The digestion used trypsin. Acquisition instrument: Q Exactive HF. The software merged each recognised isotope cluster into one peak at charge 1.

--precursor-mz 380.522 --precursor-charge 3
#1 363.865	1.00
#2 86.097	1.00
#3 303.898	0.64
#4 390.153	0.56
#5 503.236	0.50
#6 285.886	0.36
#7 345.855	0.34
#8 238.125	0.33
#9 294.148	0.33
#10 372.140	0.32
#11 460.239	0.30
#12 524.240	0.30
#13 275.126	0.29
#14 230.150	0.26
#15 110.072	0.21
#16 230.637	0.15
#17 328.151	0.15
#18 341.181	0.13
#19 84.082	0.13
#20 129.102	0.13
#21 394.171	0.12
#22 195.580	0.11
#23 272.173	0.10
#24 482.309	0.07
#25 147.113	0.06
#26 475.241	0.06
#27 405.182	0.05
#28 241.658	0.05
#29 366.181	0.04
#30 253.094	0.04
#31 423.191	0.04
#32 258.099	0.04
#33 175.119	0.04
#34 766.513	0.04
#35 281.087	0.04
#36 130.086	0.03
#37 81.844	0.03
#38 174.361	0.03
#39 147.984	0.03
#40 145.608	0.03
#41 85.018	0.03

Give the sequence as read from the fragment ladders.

Precursor (3+) at m/z 380.522: neutral mass 1138.544 Da.

y ladder, starting at 19.018 for water plus a proton, read from the C-terminus:
y1 147.113: +128.095 = K
y2 294.148: +147.035 = M(+15.99)
y3 423.191: +129.043 = E
y4 524.240: +101.049 = T
Final y -> MH+: 615.31 = a stretch that the mass alone does not identify

The b ions, taken from the N-terminus, build up from a proton (1.007):
b2 275.126: +274.119 = a gap consistent with H + H
b3 390.153: +115.027 = D
b4 503.236: +113.083 = L/I

Given the precursor mass, the b ion at 503.236 and the y ion at 524.240 break bonds that are 113.08 apart: L/I

Sequence with mass gaps: <274.119>DLLTEM[Oxidation]K. Leu and Ile weigh the same, so both are written L.

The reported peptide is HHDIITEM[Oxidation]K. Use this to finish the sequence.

- HH: calculated 274.118, observed 274.119
The whole peptide comes to 1138.544 Da, against 1138.544 measured.

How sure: confident
Explained peaks: y1+ 147.113, y2+ 294.148, y3+ 423.191, y4+ 524.240, b2+ 275.126, b3+ 390.153, b3++ 195.580, b4+ 503.236, y1-H2O+ 129.102, y1-NH3+ 130.086, y2-CH4SO+ 230.150, y3-H2O+ 405.182, y4-CH4SO+ 460.239, b3-H2O+ 372.140, a4+ 475.241, int(HD) 253.094, imm. K-NH3 84.082, imm. L/I 86.097, imm. H 110.072